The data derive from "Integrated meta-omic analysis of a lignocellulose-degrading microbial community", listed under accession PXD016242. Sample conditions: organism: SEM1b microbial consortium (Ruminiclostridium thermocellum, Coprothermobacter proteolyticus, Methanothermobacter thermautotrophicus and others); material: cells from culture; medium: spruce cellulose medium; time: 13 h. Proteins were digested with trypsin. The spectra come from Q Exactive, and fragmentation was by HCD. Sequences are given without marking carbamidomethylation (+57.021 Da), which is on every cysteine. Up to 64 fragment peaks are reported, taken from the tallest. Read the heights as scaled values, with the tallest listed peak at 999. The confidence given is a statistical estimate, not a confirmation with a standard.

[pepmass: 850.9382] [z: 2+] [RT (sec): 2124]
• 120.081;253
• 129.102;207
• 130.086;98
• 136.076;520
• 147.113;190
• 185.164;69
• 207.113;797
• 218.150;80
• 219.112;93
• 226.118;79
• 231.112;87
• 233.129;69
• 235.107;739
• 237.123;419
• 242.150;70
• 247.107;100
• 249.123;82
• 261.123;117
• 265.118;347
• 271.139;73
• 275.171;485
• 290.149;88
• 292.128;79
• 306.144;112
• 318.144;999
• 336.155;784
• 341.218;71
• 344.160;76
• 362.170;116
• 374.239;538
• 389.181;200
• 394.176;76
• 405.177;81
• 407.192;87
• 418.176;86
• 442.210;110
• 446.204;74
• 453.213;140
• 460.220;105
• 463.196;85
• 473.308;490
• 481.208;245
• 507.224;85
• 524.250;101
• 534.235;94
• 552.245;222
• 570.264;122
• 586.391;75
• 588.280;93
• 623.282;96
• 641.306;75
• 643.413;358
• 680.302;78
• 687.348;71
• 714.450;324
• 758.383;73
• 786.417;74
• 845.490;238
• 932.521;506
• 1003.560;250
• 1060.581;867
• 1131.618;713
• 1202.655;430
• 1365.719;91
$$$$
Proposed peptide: SFTYAAGASMAGIVVGAK (99%)
Monoisotopic mass: 1699.8603 Da | Mass error: +0.9 ppm | Bond coverage: 16 of 17 | Taxon: Coprothermobacter proteolyticus | Order taken from the database: S1-F2
Ions assigned: 147.11: y1; 218.15: y2; 275.17: y3; 374.24: y4; 473.31: y5; 586.39: y6; 643.41: y7; 714.45: y8; 845.49: y9; 932.52: y10; 1003.56: y11; 1060.58: y12; 1131.62: y13; 1202.66: y14; 1365.72: y15; 235.11: b2; 336.16: b3; 129.10: y1-H2O; 130.09: y1-NH3; 318.14: b3-H2O; 481.21: b4-H2O; 552.25: b5-H2O; 623.28: b6-H2O; 680.30: b7-H2O; 207.11: a2; 231.11: int. FT-H2O; 237.12: int. TY-CO; 242.15: int. AGI; 247.11: int. TY-H2O; 249.12: int. FT; 265.12: int. TY; 271.14: int. AAGA; 306.14: int. YAA; 341.22: int. AGIV; 407.19: int. TYAA; 120.08: imm. F; 136.08: imm. Y